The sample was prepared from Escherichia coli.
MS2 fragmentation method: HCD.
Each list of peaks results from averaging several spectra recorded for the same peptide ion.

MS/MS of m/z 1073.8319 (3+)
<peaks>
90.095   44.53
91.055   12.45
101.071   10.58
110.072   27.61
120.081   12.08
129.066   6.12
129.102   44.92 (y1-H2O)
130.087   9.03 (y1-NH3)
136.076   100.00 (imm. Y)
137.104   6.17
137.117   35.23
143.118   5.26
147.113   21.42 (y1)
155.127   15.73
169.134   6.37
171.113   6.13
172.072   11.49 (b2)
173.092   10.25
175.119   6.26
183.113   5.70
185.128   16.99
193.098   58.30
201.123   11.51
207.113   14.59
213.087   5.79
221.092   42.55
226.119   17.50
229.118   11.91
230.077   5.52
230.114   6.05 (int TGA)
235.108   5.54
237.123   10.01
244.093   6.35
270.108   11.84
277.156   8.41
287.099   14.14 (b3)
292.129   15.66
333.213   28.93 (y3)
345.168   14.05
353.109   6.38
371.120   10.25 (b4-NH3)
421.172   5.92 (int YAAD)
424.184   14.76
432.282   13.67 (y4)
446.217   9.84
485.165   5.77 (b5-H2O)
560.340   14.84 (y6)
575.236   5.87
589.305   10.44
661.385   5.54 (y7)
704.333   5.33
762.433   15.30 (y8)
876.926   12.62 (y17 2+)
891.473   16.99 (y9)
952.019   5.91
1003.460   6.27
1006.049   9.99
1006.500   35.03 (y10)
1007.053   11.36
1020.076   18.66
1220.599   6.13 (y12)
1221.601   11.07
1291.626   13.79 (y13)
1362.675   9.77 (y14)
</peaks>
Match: GNDTDTYALKDTN(+0.98)GNLYAADVN(+0.98)ETTGAVSVK
Assignment confidence: likely, 75%
Could also be: GNDTDTYALKDTNGN(+0.98)LYAADVN(+0.98)ETTGAVSVK [unlikely, 15%]
The site of the modification is ambiguous.